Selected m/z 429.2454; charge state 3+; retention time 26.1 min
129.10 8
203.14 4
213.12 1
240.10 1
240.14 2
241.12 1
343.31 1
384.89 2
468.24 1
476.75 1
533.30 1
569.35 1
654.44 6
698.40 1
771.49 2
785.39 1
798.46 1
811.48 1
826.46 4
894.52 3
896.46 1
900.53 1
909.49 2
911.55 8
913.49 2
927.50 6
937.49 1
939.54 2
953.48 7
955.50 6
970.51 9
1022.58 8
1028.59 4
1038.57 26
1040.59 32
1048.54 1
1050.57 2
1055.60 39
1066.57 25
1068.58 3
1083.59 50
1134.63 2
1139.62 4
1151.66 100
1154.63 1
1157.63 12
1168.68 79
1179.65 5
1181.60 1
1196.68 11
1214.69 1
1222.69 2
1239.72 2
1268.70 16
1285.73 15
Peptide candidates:
  KEQENRKGLIA (prob. 99%)
Modifications: none
Molecular formula: C54H96N18O18
Share of listed intensity explained: 52%
Bond coverage: 9 of 10
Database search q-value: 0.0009
Stretches of unproven order: N5-R6
Annotation:
- y2, 203.14
- b2-H2O, 240.14
- b2-NH3, 241.12
- b8-H2O++, 476.75
- b9-H2O++, 533.30
- y7, 771.49
- b6, 785.39
- b7-NH3, 896.46
- y8, 900.53
- b7, 913.49
- b8-NH3, 953.48
- b8, 970.51
- y9, 1028.59
- a9, 1055.60
- b9-NH3, 1066.57
- b9, 1083.59
- y10-H2O, 1139.62
- y10, 1157.63
- a10, 1168.68
- b10-NH3, 1179.65
- b10, 1196.68
- parent, 1285.73

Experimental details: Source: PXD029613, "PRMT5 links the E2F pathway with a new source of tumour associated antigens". This sample is of Homo sapiens origin. These are peptides measured without any protease digest. Data acquired on Orbitrap Fusion Lumos.